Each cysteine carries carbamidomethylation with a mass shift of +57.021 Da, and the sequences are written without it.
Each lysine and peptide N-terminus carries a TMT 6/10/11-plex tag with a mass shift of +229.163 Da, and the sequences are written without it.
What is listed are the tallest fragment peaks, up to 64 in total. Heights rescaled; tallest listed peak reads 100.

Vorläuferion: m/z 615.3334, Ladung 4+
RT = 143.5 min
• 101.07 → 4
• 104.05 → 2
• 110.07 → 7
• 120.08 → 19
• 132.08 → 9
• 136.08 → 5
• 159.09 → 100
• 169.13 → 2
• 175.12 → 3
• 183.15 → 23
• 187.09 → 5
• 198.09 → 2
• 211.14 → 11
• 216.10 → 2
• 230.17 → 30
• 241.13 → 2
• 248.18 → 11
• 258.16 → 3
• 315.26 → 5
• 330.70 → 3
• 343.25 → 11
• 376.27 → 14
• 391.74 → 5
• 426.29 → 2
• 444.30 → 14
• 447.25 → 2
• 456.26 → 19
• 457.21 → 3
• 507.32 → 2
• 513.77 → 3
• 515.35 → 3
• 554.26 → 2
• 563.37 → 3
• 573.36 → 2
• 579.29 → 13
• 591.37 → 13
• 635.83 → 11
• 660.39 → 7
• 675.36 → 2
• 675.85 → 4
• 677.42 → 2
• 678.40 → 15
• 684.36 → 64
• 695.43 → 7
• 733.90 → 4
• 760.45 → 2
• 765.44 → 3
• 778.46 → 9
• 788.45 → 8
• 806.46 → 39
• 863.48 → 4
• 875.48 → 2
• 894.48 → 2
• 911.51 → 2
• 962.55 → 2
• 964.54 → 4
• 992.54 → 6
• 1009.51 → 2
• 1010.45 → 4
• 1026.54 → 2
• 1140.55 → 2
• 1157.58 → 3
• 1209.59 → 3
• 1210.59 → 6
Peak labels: y1 +K = 376.27 | y4²⁺ +SYR = 391.74 | y5 +E = 911.51 | y5²⁺ = 456.26 | y6 +D = 1026.54 | y6²⁺ = 513.77 | y7 +M = 1157.58 | y7²⁺ = 579.29 | y8²⁺ +L = 635.83 | y9²⁺ +P = 684.36 | y10²⁺ +V = 733.90 | b1 +I = 343.25 | b2 +T = 444.30 | b3 +F = 591.37 | b4 +S = 678.40 | b5 +Q = 806.46 | b6 +W = 992.54 | y2-NH3 = 515.35 | y4-NH3 = 765.44 | y5-NH3 = 894.48 | y5-H2O²⁺ = 447.25 | y6-NH3 = 1009.51 | y7-NH3 = 1140.55 | y9-H2O²⁺ = 675.36 | y9-NH3²⁺ = 675.85 | b2-H2O = 426.29 | b3-H2O = 573.36 | b4-H2O = 660.39 | b5-H2O = 788.45 | a1 = 315.26 | a3 = 563.37 | a5 = 778.46 | a6 = 964.54 | int PL-CO = 183.15 | int SQ-H2O = 198.09 | int PL = 211.14 | int SQ = 216.10 | int PLMD = 457.21 | immonium Q = 101.07 | immonium M = 104.05 | immonium F = 120.08 | immonium Y = 136.08 | immonium W = 159.09 | cleaved tag = 230.17
Proposed sequence: ITFSQWVPLMDESYRK 0.99
Elemental formula: C108[13C]8H178N24[15N]2O30S; Calculated monoisotopic mass: 2457.3132 Da; Precursor mass error: -3.5 ppm; Share of listed intensity explained: 86%; Organism: Mus musculus; Order not shown by the fragments: S13-R15

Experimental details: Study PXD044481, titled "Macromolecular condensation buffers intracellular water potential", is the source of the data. Organism(s): Mus musculus. Sample details: material: primary lung fibroblasts; tmt channels: control, hypoosmotic, hyperosmotic, low temperature, high temperature (duplicates) mixed in one run. The enzyme used for digestion was trypsin. Instrument and fragmentation method: Q Exactive, HCD.